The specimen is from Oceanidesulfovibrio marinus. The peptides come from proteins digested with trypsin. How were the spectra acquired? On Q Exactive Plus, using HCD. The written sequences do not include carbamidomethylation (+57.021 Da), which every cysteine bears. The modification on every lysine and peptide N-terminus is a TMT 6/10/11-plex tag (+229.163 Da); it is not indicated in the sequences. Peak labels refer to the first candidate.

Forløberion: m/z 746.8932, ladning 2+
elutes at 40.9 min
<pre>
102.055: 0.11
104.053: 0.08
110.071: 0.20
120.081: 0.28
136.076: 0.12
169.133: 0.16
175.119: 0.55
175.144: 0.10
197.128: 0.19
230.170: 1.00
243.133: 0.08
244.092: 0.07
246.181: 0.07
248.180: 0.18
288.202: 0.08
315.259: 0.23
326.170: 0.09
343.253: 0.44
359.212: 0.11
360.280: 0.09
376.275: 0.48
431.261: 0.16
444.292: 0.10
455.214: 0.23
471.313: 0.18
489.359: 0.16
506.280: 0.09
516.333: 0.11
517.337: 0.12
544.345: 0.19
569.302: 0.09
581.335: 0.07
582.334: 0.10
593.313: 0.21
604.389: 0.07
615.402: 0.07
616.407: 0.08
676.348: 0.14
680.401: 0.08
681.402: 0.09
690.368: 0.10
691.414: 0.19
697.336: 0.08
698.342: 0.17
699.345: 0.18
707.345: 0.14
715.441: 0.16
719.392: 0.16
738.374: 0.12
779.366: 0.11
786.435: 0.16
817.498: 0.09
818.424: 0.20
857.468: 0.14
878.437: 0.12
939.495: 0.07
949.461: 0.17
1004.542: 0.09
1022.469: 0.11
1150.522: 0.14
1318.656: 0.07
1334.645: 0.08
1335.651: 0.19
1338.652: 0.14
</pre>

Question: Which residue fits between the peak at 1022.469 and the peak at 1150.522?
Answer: A difference of 128.053 is observed; it matches glutamine (Q), residue mass 128.059.

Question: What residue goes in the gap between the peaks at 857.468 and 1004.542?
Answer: Gap 147.074: phenylalanine (F), residue mass 147.068.

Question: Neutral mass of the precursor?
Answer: From (m/z − 1.00728) × 2 we get 1491.772 Da.

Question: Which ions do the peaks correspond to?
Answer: 175.119 [y1+ +R], 707.345 [y6+], 1022.469 [y8+ +WE], 1150.522 [y9+ +Q], 343.253 [b1+ +L], 471.313 [b2+ +Q], 786.435 [b4+ +WE], 857.468 [b5+ +A], 1004.542 [b6+ +F], 1318.656 [b9+ +ANE], 315.259 [a1+], 738.374 [prec-NH3++], 102.055 [E immonium], 120.081 [F immonium], 230.170 [cleaved tag]

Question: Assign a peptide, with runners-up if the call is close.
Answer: LQWEAFANER (99%)

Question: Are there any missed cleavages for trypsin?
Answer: None were missed.

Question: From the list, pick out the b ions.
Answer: b1, b2, b4, b5, b6 and b9.

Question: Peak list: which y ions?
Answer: y1, y6, y8 and y9.